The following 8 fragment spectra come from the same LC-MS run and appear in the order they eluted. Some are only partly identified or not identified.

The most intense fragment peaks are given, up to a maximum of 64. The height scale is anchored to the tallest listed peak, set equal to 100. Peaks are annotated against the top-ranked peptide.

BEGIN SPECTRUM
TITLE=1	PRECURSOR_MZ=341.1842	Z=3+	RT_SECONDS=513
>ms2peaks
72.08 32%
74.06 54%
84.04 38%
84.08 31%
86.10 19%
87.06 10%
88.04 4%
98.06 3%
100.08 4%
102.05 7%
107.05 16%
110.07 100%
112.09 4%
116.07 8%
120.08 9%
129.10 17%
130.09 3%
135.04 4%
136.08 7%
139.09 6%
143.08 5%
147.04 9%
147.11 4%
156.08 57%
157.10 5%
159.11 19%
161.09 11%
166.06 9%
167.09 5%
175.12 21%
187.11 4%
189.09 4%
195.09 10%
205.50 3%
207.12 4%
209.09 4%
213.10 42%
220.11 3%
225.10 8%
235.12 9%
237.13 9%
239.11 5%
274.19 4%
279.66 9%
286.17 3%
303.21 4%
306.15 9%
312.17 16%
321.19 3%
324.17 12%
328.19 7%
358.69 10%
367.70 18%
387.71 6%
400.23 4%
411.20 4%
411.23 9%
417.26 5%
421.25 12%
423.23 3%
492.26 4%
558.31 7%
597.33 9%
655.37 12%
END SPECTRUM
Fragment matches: y1+ +H at 156.08 | y2+ +G at 213.10 | y3+ +V at 312.17 | y4+ +V at 411.23 | y6+ +SV at 597.33 | y7++ +H at 367.70 | b2+ +TS at 189.09 | y2-H2O+ at 195.09 | y7-H2O++ at 358.69 | a1+ at 74.06 | a2+ at 161.09 | internal VG-CO at 129.10 | internal VG at 157.10 | internal SV-CO at 159.11 | internal SV at 187.11 | internal HS at 225.10 | internal VH at 237.13 | internal SVV at 286.17 | internal SVH-H2O at 306.15 | internal SVH at 324.17 | internal SVHS at 411.20 | internal VHSV at 423.23 | Imm-V at 72.08 | Imm-H at 110.07
Proposed sequence: TSVHSVVVGH
Estimated probability: 99%
PTMs: none
Explained intensity: 58%
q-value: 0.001
Stretches of unproven order: T1-S2, S5-V6

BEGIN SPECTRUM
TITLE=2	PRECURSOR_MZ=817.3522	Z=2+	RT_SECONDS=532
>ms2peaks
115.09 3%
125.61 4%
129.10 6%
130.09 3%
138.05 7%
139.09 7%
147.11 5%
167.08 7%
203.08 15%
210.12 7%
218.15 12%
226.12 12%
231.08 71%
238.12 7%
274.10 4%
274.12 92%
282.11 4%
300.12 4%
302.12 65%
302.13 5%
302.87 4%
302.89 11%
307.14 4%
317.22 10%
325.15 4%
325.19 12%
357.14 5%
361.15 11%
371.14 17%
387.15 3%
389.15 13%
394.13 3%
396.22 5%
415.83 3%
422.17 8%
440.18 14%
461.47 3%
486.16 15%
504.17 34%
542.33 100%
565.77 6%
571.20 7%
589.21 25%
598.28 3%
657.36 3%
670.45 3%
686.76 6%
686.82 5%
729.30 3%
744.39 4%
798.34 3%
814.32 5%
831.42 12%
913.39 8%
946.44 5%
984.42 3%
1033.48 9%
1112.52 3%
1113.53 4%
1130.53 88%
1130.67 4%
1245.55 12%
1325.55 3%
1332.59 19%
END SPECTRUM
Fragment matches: y1+ +K at 147.11 | y2+ +A at 218.15 | y3+ +V at 317.22 | y5+ +PQ at 542.33 | y6+ +D at 657.36 | y7+ +S at 744.39 | y8+ +S at 831.42 | y9+ +D at 946.44 | y10+ +S at 1033.48 | y11+ +P at 1130.53 | y11++ at 565.77 | y12+ +D at 1245.55 | y13+ +S at 1332.59 | b2+ +[+42.0106]-MG at 231.08 | b3+ +A at 302.12 | b4+ +S at 389.15 | b5+ +D at 504.17 | y1-H2O+ at 129.10 | y1-NH3+ at 130.09 | y11-H2O+ at 1112.52 | b4-H2O+ at 371.14 | b5-H2O+ at 486.16 | a2+ at 203.08 | a3+ at 274.12 | a4+ at 361.15 | internal PQ at 226.12 | internal ASD at 274.10 | internal SDP-H2O at 282.11 | internal SDP at 300.12 | internal PQV at 325.19 | internal SDPS at 387.15 | internal PQVA at 396.22 | internal PSDSSD at 589.21 | y11-H2O+ 13C at 1113.53
Proposed sequence: [+42.0106]-MGASDPSDSSDPQVAK
Estimated probability: 90%
PTMs: acetylation on the N-terminus
Explained intensity: 82%
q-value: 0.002
Stretches of unproven order: M1-G2, P12-Q13

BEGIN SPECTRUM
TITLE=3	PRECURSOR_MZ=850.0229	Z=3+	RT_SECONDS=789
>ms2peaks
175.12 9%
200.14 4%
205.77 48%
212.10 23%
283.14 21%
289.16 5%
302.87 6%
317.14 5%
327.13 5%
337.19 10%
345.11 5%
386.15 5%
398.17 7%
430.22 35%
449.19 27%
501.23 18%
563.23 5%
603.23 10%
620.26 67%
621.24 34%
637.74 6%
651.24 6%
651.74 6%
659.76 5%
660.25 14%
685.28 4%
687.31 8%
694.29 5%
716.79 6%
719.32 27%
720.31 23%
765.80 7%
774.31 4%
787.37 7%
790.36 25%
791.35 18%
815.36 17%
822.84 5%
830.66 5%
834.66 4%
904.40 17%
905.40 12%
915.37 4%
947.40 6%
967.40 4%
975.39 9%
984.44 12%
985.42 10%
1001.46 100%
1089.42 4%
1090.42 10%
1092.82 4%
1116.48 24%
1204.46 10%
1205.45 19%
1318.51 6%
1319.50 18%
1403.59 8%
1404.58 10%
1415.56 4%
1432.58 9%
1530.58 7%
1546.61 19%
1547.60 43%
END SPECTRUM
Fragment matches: y1+ +R at 175.12 | y2+ +N at 289.16 | y3+ +C[+57.0215] at 449.19 | y4+ +N at 563.23 | y5+ +G at 620.26 | y6+ +V at 719.32 | y7+ +A at 790.36 | y8+ +N at 904.40 | y9+ +P at 1001.46 | y9++ at 501.23 | y10+ +D at 1116.48 | b3+ +LC[+57.0215]R at 430.22 | b5+ +PC[+57.0215] at 687.31 | b6+ +Q at 815.36 | b7+ +C[+57.0215] at 975.39 | b8+ +N[+0.9840] at 1090.42 | b9+ +D at 1205.45 | b9++ at 603.23 | b10+ +N at 1319.50 | b10++ at 660.25 | b11+ +I at 1432.58 | b11++ at 716.79 | b12+ +D at 1547.60 | b12++ at 774.31 | b15++ +PNA at 915.37 | y9-NH3+ at 984.44 | b10-H2O++ at 651.24 | b10-NH3++ at 651.74 | b12-NH3+ at 1530.58 | b12-NH3++ at 765.80 | a6+ at 787.37 | a7+ at 947.40 | a11+ at 1404.58 | internal PN at 212.10 | internal PNA at 283.14 | internal C[+57.0215]R at 317.14 | internal DPN at 327.13 | internal N[+0.9840]DN at 345.11 | internal PC[+57.0215]Q at 386.15 | internal DPNA at 398.17
Proposed sequence: LC[+57.0215]RPC[+57.0215]QC[+57.0215]N[+0.9840]DNIDPNAVGNC[+57.0215]NR
Estimated probability: 80%
Competing matches: LC[+57.0215]RPC[+57.0215]QC[+57.0215]NDN[+0.9840]IDPNAVGNC[+57.0215]NR (20%)

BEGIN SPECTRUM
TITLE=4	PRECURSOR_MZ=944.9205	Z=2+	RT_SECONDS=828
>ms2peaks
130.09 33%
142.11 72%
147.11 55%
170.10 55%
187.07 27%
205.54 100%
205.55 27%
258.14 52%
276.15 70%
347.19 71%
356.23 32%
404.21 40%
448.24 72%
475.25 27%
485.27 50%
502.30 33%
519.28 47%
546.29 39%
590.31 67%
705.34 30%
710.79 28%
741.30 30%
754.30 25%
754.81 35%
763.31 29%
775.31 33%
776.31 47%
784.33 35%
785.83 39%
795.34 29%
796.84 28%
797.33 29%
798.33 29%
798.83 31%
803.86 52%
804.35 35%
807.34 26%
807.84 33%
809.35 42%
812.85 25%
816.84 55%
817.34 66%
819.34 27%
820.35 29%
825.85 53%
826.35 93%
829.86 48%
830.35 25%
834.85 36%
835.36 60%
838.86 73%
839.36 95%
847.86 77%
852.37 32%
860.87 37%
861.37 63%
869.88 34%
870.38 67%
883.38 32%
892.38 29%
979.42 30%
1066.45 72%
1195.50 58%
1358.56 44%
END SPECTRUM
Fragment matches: y1+ +K at 147.11 | y2+ +E at 276.15 | y3+ +A at 347.19 | y4+ +T at 448.24 | y5+ +A at 519.28 | y6+ +A at 590.31 | y7+ +D at 705.34 | y1-NH3+ at 130.09 | y2-H2O+ at 258.14 | b15-NH3++ at 763.31 | b16-NH3++ at 798.83
Proposed sequence: TLKGETTTEAVDAATAEK with an iron(III) ion in place of three protons (+52.911 Da); the site is not settled
Estimated probability: 40%

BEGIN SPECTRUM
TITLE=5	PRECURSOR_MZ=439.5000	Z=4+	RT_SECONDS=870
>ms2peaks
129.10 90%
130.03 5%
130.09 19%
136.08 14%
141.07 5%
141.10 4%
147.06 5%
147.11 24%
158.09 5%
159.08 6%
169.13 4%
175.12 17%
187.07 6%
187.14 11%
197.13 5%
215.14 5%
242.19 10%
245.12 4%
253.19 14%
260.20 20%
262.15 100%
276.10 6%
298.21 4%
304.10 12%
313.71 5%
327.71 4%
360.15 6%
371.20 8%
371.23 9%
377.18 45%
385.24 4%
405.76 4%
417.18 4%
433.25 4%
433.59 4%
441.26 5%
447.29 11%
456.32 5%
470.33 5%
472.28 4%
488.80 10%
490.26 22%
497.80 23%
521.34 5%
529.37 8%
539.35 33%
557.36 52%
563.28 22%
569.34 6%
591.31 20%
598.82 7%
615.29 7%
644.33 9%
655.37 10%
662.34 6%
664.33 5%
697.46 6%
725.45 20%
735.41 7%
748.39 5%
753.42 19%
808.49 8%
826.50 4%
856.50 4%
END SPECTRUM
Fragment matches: y1+ +K at 147.11 | y2+ +I at 260.20 | y4+ +C[+71.0371]E at 563.28 | y5+ +T at 664.33 | b2+ +LK at 242.19 | b6++ at 327.71 | b7++ +R at 405.76 | b9++ +PS at 497.80 | b13++ at 748.39 | y1-H2O+ at 129.10 | y1-NH3+ at 130.09 | y3-H2O+ at 371.23 | y10-H2O++ at 598.82 | y11-H2O++ at 655.37 | b3-H2O++ at 141.10 | b9-H2O++ at 488.80 | internal C[+71.0371]EI at 417.18
Proposed sequence: LKGELLRPSPTC[+71.0371]EIK
Estimated probability: 75%

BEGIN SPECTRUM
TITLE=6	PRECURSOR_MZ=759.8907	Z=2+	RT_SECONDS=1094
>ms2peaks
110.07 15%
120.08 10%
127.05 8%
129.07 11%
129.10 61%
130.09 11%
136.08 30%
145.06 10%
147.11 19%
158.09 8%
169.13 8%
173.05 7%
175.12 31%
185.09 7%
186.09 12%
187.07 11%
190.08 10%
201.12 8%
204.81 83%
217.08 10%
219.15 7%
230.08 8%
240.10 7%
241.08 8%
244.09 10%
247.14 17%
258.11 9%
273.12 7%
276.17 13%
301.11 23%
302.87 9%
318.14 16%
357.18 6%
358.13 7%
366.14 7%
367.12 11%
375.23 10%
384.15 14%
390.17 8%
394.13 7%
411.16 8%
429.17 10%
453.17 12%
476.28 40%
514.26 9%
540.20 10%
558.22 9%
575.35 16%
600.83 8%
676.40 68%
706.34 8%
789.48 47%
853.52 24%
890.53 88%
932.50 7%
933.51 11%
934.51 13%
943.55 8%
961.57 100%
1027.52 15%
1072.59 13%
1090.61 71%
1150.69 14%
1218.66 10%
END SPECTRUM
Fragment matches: y1+ +R at 175.12 | y2+ +T at 276.17 | y3+ +V at 375.23 | y4+ +T at 476.28 | y5+ +V at 575.35 | y6+ +T at 676.40 | y7+ +I at 789.48 | y8+ +T at 890.53 | y9+ +A at 961.57 | y10+ +E at 1090.61 | y11+ +Q at 1218.66 | b2+ +AG at 129.07 | b3+ +N[+0.9840] at 244.09 | b4+ +G at 301.11 | b5+ +Q at 429.17 | b6+ +E at 558.22 | y1-NH3+ at 158.09 | y9-H2O+ at 943.55 | y10-H2O+ at 1072.59 | y11-H2O++ at 600.83 | b5-H2O+ at 411.16 | b6-H2O+ at 540.20 | a4+ at 273.12 | internal GN[+0.9840]-CO at 145.06 | internal GN[+0.9840] at 173.05 | internal GQ at 186.09 | internal TV at 201.12 | internal GN[+0.9840]G at 230.08 | internal QE-H2O at 240.10 | internal QE at 258.11 | internal GN[+0.9840]GQ at 358.13
Proposed sequence: AGN[+0.9840]GQEATITVTVTR
Estimated probability: 98%
PTMs: deamidation on N3
Explained intensity: 58%
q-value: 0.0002
Stretches of unproven order: A1-G2

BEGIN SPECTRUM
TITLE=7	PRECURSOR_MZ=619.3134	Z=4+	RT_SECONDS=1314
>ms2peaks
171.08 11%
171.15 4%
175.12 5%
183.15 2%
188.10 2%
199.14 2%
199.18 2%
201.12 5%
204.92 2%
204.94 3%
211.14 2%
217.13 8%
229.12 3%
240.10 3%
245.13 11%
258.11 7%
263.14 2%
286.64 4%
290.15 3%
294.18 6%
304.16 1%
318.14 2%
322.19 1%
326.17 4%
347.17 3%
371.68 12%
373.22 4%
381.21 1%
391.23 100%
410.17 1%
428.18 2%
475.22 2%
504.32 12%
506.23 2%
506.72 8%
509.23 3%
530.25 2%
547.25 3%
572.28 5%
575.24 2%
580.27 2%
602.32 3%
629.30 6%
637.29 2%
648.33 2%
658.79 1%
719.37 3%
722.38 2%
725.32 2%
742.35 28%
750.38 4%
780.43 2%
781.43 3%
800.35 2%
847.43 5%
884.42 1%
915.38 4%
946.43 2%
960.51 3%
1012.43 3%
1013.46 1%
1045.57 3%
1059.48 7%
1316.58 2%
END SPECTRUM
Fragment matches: y1+ +R at 175.12 | y3+ +GD at 347.17 | y4+ +Q at 475.22 | y5+ +P at 572.28 | y5++ at 286.64 | y6+ +G at 629.30 | y7+ +P[+15.9949] at 742.35 | y7++ at 371.68 | y9+ +GF at 946.43 | y10+ +P[+15.9949] at 1059.48 | y10++ at 530.25 | y13+ +P[+15.9949]GS at 1316.58 | y13++ at 658.79 | b2+ +VV at 199.14 | b12+ at 1045.57 | y7-NH3+ at 725.32 | b5-H2O+ at 504.32 | a2+ at 171.15 | internal P[+15.9949]GS-H2O at 240.10 | internal P[+15.9949]GS at 258.11 | internal P[+15.9949]GF at 318.14 | internal PLP[+15.9949]G at 381.21 | internal P[+15.9949]GSP[+15.9949]G at 428.18 | internal P[+15.9949]GPP[+15.9949]GA at 509.23 | internal P[+15.9949]GSP[+15.9949]GF at 575.24
Proposed sequence: VVPLP[+15.9949]GPP[+15.9949]GAAGLP[+15.9949]GSP[+15.9949]GFP[+15.9949]GPQGDR
Estimated probability: 30%

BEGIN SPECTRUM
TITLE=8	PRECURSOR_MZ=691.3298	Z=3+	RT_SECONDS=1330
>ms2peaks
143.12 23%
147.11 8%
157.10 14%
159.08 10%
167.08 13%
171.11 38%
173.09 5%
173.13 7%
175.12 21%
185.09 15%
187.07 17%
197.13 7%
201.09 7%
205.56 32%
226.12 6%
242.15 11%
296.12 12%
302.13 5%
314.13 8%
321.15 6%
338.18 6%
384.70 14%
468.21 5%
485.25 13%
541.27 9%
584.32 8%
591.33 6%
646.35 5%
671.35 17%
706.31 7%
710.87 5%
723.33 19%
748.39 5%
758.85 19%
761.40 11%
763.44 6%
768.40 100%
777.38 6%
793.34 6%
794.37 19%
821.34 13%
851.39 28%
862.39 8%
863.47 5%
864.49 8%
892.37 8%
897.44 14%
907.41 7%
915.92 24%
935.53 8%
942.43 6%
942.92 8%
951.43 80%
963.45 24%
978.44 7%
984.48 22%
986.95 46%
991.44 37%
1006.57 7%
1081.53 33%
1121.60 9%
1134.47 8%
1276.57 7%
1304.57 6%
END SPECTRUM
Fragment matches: no assignments
Proposed sequence: unidentified

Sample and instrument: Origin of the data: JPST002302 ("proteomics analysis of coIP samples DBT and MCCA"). Sample source (organism): Mus musculus. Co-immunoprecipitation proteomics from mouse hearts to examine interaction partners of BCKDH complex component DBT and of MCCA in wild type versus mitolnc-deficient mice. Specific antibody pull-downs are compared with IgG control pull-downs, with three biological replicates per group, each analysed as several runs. The sample: genotype: wild type; treatment: anti-MCCA antibody pull-down. The proteins were cleaved with trypsin. The instrument in this experiment was Q Exactive; ions were fragmented by HCD.